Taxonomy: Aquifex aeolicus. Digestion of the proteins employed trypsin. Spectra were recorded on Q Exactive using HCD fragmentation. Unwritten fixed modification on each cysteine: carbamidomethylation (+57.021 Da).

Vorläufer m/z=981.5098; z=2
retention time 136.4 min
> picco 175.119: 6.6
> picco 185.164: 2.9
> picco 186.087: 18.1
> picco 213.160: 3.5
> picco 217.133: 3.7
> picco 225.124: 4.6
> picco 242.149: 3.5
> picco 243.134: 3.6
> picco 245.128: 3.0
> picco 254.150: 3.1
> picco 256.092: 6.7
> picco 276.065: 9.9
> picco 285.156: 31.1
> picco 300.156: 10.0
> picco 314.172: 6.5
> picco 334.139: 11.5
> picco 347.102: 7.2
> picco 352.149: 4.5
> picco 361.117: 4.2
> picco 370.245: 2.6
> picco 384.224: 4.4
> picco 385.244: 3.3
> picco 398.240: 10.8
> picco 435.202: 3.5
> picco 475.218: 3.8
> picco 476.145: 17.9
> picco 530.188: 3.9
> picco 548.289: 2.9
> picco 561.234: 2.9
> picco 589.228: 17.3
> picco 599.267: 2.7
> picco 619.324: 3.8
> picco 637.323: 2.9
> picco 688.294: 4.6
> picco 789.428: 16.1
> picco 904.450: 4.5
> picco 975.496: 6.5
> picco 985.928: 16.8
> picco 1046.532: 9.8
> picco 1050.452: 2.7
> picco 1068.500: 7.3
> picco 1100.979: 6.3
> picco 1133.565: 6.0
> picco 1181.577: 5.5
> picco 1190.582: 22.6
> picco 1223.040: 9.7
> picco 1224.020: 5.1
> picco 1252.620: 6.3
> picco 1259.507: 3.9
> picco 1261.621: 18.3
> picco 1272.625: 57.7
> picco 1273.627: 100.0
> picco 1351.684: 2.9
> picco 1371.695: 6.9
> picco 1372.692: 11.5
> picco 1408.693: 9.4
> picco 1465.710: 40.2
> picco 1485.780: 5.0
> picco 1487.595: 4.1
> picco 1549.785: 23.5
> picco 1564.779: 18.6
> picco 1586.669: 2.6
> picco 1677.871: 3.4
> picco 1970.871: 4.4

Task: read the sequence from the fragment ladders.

Precursor (2+) at m/z 981.5098: neutral mass 1961.005 Da.

With water plus a proton (19.018) as the starting point, the y ladder from the C-terminus reads:
y1 175.119: +156.101 = R
y3 435.202: +260.083 = a gap that could be E + M
y4 548.289: +113.087 = L/I
y5 619.324: +71.035 = A
y7 789.428: +170.104 = a gap that could be A + V, or G + L/I
y8 904.450: +115.022 = D
y9 975.496: +71.046 = A
y10 1046.532: +71.036 = A
y11 1133.565: +87.033 = S
y12 1190.582: +57.017 = G
y13 1261.621: +71.039 = A
y14 1408.693: +147.072 = F
y15 1465.710: +57.017 = G
y16 1564.779: +99.069 = V
y17 1677.871: +113.092 = L/I
MH+ minus the last y ion: 284.14 = a gap that could be F + H, or Q + R

b ladder from the N-terminus, baseline proton = 1.007:
b2 186.087: +185.080 = a gap that could be A + N, or G + Q
b3 285.156: +99.069 = V
b4 398.240: +113.084 = L/I

These singly charged ions give only part of the sequence: {185.080}VLVGFAGSAAD{170.104}AL{260.083}R. Leu and Ile weigh the same, so both are written L.

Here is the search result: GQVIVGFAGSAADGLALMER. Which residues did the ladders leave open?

- GQ: calculated 185.080, observed 185.080
- GL: calculated 170.106, observed 170.104
- ME: calculated 260.083, observed 260.083
Peptide mass: 1961.004 Da (calculated).

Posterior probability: 99%
Labelled peaks: {"1465.710": "y15", "285.156": "b3", "1190.582": "y12", "1564.779": "y16", "1261.621": "y13", "186.087": "b2", "789.428": "y7", "398.240": "b4", "1046.532": "y10", "1408.693": "y14", "175.119": "y1", "975.496": "y9", "1133.565": "y11", "904.450": "y8", "619.324": "y5", "242.149": "internal GLA", "435.202": "y3", "1677.871": "y17", "548.289": "y4", "370.245": "a4"}
Another precursor seems to contribute: DCAELVPEGEEILCGIR (2+), giving b2 276.065, b3 347.102, b4 476.145, b5 589.228, b6 688.294, y11 1272.625, y12 1371.695